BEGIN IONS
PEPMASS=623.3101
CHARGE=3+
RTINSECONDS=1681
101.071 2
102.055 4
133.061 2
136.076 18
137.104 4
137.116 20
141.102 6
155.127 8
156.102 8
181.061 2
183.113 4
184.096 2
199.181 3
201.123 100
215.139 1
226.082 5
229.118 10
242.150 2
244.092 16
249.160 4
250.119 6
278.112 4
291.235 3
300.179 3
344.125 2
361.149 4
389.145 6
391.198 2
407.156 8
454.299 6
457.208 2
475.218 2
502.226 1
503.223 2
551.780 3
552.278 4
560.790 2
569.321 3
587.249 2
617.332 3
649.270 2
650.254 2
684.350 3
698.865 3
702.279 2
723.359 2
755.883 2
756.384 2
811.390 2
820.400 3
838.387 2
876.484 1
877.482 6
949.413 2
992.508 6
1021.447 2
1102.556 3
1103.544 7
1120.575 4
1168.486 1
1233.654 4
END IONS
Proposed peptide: DIENYIQDGK(+8)DDYK(+8)K(+8)
Chance of being right: 0.99
Competing matches: -
Modifications: a heavy SILAC label on K10, a heavy SILAC label on K14 and a heavy SILAC label on K15 | Calculated monoisotopic mass: 1866.9062 Da | Precursor error: +1.2 ppm | Bond coverage: 12 of 14 | Organism: Homo sapiens | Observed mass: 1866.908 Da
Peak labels: 155.127 (y1+), 291.235 (y2+), 454.299 (y3+), 569.321 (y4+), 684.350 (y5+), 877.482 (y7+), 992.508 (y8+), 1120.575 (y9+), 560.790 (y9++), 1233.654 (y10+), 617.332 (y10++), 698.865 (y11++), 755.883 (y12++), 820.400 (y13++), 229.118 (b2+), 137.116 (y1-H2O+), 1102.556 (y9-H2O+), 1103.544 (y9-NH3+), 551.780 (y9-H2O++), 552.278 (y9-NH3++), 811.390 (y13-H2O++), 201.123 (a2+), 226.082 (int EN-H2O), 242.150 (int IQ), 244.092 (int EN), 250.119 (int NY-CO), 278.112 (int NY), 300.179 (int YK(+8)), 389.145 (int ENY-H2O), 391.198 (int NYI), 407.156 (int ENY), 101.071 (immonium Q), 102.055 (immonium E), 136.076 (immonium Y), 756.384 (y12++ isotope)

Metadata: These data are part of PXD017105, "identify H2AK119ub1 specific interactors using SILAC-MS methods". The biological source of the sample is Homo sapiens. Sample conditions: strain: HEK293T; material: nuclear extract pull-down; extract: mononucleosome pull-down, in-gel digest; bait: H2AK119ub1 mononucleosome and unmodified H2A mononucleosome mixed. Proteins were subjected to digestion with trypsin. Run on Q Exactive, fragmented with HCD.